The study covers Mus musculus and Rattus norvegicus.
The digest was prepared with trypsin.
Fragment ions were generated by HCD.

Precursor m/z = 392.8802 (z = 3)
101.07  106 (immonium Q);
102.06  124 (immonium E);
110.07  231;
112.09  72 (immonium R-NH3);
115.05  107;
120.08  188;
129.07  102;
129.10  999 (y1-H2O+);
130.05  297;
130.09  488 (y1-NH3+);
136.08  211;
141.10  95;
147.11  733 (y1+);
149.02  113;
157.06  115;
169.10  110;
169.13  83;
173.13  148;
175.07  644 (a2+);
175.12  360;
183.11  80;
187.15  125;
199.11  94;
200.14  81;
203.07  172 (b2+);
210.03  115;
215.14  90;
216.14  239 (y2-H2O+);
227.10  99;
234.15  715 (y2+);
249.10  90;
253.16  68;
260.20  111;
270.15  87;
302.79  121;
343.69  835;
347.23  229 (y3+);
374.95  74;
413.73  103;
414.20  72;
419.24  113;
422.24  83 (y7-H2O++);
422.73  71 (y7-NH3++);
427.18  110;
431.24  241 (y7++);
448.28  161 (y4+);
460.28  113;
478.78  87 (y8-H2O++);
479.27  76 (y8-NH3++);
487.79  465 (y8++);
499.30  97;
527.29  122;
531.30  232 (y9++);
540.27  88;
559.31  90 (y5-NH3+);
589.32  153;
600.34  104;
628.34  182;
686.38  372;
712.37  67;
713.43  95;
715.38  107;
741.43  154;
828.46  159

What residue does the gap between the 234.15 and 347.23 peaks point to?
For a gap of 113.08, the match is leucine or isoleucine (L/I), with residue mass 113.08.

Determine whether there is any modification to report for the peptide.
No modification to report.

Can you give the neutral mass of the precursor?
1175.619 Da, obtained as 3 × (m/z − 1.00728).

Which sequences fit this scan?
DSLREQTLSK, probability 99%

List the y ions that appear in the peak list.
y1, y2, y3, y4, y7, y8 and y9.

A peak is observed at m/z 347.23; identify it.
The signal at m/z 347.23 is annotated y3+: the last 3 residues (LSK), charge 1+.

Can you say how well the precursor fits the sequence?
Theory gives m/z 392.8788; the error is then +3.5 ppm.

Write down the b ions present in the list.
b2.